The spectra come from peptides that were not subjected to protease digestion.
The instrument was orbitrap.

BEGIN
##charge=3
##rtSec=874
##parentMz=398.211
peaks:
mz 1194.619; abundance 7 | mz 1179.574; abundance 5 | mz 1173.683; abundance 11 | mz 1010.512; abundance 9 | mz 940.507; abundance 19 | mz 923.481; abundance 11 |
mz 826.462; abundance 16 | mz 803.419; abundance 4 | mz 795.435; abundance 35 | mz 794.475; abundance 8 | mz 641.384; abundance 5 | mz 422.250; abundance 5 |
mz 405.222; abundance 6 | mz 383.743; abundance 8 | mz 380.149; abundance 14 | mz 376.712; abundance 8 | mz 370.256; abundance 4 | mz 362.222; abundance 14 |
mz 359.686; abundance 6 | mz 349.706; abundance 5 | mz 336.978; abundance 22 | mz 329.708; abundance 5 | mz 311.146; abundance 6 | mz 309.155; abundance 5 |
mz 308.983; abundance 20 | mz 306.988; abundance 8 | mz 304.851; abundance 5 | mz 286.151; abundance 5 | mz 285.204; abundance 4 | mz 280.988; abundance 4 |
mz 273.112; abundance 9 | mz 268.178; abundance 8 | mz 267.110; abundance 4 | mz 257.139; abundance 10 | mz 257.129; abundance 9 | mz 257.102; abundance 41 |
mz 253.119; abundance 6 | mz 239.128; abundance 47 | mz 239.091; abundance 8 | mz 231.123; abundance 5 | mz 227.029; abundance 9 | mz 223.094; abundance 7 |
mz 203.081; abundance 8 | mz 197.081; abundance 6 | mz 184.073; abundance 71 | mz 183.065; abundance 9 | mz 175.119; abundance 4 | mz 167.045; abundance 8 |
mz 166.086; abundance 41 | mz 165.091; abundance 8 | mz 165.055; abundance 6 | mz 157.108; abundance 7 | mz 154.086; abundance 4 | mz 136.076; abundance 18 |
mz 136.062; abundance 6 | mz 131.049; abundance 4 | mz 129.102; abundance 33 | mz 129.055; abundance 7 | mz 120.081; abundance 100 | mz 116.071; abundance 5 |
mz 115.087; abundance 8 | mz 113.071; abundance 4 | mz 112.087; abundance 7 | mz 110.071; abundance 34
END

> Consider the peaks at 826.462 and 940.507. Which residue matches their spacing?
Difference 114.045, in line with asparagine (N) (residue mass 114.043).

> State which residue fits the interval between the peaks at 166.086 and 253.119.
The residue matching the gap of 87.033 is serine (S), residue mass 87.032.

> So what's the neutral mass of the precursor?
Computed: 1191.611 Da. Method: (m/z − 1.00728) × 3.

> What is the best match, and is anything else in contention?
1. KRKNNQGNSF - 99%

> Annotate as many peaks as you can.
m/z 112.087: R-17 immonium
m/z 120.081: F immonium
m/z 166.086: y1
m/z 253.119: y2
m/z 268.178: b2-17
m/z 285.204: b2
m/z 376.712: b6-17(2+)
m/z 405.222: b7-17(2+)
m/z 641.384: b5
m/z 826.462: b7
m/z 923.481: b8-17
m/z 940.507: b8
m/z 1010.512: b9-17

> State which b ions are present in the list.
b2, b5, b7 and b8.

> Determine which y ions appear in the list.
y1 and y2.